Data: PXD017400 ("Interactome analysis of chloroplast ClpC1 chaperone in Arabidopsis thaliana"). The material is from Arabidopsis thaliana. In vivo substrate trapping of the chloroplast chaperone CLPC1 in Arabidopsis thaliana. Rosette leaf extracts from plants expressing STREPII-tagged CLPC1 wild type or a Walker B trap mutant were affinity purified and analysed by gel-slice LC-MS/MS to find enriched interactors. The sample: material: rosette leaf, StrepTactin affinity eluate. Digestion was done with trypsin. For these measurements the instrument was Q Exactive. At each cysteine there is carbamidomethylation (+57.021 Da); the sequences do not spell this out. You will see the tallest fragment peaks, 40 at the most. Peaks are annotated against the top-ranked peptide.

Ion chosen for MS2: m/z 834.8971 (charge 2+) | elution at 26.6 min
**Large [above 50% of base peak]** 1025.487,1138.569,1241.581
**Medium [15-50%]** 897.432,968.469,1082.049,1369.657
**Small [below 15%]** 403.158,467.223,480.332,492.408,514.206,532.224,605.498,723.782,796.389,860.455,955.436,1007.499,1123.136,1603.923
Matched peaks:
467.223 y3
796.389 y6
897.432 y7
968.469 y8
1025.487 y9
1138.569 y10
Rank 1: ELQCIGATTLDEYR (45%) or ELQCIGATTIDEYR (45%)